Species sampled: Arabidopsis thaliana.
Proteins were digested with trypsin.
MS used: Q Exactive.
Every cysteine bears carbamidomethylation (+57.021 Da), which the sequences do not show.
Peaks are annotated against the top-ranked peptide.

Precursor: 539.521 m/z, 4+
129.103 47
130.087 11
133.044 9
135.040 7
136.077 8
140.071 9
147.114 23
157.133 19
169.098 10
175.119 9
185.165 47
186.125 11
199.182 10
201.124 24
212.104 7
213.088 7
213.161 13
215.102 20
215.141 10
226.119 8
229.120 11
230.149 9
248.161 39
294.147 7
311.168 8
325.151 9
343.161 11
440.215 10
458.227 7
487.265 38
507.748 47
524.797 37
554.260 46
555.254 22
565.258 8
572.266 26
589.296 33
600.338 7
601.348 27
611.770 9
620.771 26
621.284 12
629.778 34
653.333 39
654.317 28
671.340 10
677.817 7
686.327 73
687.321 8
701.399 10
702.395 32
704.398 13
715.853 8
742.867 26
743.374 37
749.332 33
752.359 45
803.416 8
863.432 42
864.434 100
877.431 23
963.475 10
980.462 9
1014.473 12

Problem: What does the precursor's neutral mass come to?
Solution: Neutral mass = 4 × (m/z − 1.00728) = 2154.055 Da.

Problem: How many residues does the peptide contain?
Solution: Number of residues: 18.

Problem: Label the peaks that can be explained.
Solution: y1-H2O (129.10); y1-NH3 (130.09); y1 (147.11); int. VL-CO (185.17); int. TV (201.12); b2-H2O (212.10); b2-NH3 (213.09); int. VL (213.16); int. VE (229.12); y2-H2O (230.15); y2 (248.16); b3-H2O (311.17); int. VEN-H2O (325.15); int. VEN (343.16); b4-H2O (440.22); b4 (458.23); y8 2+ (507.75); b5-H2O (554.26); y9 2+ (565.26); b5 (572.27); y10-H2O 2+ (620.77); y10 2+ (629.78); b6-H2O (653.33); b6-NH3 (654.32); b6 (671.34); y11-NH3 2+ (677.82); y11 2+ (686.33); y12 2+ (742.87); y12 2+ 13C (743.37); y6 (749.33); y7 (877.43); y16 2+ (963.48); y8 (1014.47)

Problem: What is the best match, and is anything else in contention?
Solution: QTVENVLIEDHKDQEETK
Certainty: high, 99%

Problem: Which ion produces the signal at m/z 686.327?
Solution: The m/z 686.327 peak is y11 2+, meaning the last 11 residues (IEDHKDQEETK), charge 2+.

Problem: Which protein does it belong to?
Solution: Neurofilament protein-like protein (At3g05900, F4J9K9), residues 132 to 149 (other genes whose proteins hold it: 2).